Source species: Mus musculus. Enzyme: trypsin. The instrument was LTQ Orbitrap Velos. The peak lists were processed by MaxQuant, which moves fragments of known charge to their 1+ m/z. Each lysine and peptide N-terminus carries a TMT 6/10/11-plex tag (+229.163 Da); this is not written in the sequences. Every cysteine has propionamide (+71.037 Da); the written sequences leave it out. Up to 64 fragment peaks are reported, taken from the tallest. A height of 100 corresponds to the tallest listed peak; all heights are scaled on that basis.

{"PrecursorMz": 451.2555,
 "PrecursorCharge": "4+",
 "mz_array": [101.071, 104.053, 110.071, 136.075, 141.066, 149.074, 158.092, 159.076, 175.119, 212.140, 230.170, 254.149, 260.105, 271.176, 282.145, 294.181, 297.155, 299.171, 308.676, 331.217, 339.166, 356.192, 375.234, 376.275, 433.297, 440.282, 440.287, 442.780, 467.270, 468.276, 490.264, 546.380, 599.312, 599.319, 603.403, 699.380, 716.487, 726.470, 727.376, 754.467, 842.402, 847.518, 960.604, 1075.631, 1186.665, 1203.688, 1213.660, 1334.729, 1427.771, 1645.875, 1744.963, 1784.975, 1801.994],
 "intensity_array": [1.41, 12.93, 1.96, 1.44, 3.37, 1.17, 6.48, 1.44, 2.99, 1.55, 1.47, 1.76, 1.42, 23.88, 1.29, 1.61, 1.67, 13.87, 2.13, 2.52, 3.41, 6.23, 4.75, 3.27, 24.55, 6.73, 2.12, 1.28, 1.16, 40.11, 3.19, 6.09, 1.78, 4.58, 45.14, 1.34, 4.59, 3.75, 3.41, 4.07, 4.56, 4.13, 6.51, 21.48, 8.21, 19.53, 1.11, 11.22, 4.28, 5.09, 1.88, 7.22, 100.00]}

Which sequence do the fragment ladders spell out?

At charge 4+, a precursor m/z of 451.2555 gives a neutral mass of 1800.993 Da.

y ions read from the C-terminal end; the starting point is water plus a proton (19.018):
y1 175.119: +156.101 = R
y3 375.234: +200.115 = a gap that fits L/I + S, or T + V (order open)
y4 490.264: +115.030 = D
y5 847.518: +357.254 = K(+229.16)
y6 960.604: +113.086 = L/I
y7 1075.631: +115.027 = D
y8 1203.688: +128.057 = Q
y9 1334.729: +131.041 = M
Going from the last y ion to the whole peptide (MH+): 467.27 = a gap that fits H + T, after taking off the terminal +229.16 (order open)

For the b series, read from the N-terminus and start from a proton (1.007):
b1 331.217: +330.210 = T with the terminal +229.16
b2 468.276: +137.059 = H
b3 599.319: +131.043 = M
b4 727.376: +128.057 = Q
b5 842.402: +115.026 = D
b? 1427.771: +585.369 = an unread stretch
Between the last b ion and the whole peptide (MH+ - H2O): 356.22 = an unread stretch

Combined: THMQDLKD[200.115]R. These steps give only the mass of each gap. L = Leu or Ile.

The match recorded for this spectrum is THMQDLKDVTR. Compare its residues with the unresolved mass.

VT accounts for the 200.115 gap (calc. 200.116).
Its calculated mass is 1800.992 Da, and the precursor gives 1800.993.

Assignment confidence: 0.99
Marked peaks: 175.12: y1; 375.23: y3; 490.26: y4; 847.52: y5; 960.60: y6; 1075.63: y7; 1203.69: y8; 1334.73: y9; 331.22: b1; 468.28: b2; 599.32: b3; 727.38: b4; 842.40: b5; 1427.77: b8; 158.09: y1-NH3; 1186.67: y8-NH3; 440.28: a2; 699.38: a4; 1801.99: precursor; 101.07: immonium Q; 104.05: immonium M; 110.07: immonium H; 230.17: intact tag